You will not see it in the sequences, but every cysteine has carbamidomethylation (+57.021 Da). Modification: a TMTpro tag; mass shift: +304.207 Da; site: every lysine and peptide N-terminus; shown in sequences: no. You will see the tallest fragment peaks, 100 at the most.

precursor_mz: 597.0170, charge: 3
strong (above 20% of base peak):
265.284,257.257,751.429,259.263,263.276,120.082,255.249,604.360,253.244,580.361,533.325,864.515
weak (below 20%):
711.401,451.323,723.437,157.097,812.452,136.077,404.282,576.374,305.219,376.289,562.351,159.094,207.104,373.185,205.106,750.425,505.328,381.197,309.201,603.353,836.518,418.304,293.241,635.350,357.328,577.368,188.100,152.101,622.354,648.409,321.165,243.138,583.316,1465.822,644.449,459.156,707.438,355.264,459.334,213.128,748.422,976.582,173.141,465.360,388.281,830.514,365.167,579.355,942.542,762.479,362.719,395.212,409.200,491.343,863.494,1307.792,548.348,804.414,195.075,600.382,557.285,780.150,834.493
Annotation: y1 451.323 | y2 580.361 | y3 711.401 | y4 812.452 | b1 404.282 | b2 533.325 | b3 604.360 | b4 751.429 | b5 864.515 | y2-H2O 562.351 | a1 376.289 | a2 505.328 | a4 723.437 | a5 836.518 | immonium F 120.082
Sequence: VEAFLLTMEK
Estimated probability: 99%
Formula: C70[13C]14H139N13[15N]4O22S
Error: -3.4 ppm

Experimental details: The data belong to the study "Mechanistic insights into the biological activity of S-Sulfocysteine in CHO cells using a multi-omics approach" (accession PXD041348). This one is from Cricetulus griseus. Protein cleavage by trypsin. Acquisition instrument: timsTOF Pro.